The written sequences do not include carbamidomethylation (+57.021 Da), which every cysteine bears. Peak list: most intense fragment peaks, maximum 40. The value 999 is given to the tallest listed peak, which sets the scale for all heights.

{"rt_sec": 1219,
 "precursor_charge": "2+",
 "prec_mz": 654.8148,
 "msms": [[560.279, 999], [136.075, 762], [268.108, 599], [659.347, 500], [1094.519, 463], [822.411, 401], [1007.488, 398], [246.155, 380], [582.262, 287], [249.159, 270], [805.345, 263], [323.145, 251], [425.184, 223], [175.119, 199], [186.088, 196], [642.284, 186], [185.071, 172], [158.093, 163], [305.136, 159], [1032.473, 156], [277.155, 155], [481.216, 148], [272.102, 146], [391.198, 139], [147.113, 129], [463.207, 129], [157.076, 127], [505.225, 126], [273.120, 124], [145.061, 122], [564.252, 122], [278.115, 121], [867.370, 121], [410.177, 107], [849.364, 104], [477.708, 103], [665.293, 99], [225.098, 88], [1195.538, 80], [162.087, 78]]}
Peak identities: 147.11 = y1; 505.23 = y4; 642.28 = y5; 805.35 = y6; 1032.47 = y8; 1195.54 = y9; 277.16 = b2; 391.20 = b3; 249.16 = a2; 136.08 = immonium Y
Ranking:
* IYNIYHDNEK | 0.99
Modified residues: none
Mass error: +0.3 ppm
Explained intensity: 24%
Backbone bonds with an ion: 7 of 9
Neutral mass: 1307.615 Da
Order not fixed by the main ion series: D7-E9

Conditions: Conditions of this sample: organism: Plasmodium falciparum. Enzymatic digestion was performed using trypsin. Method used for fragmentation: HCD.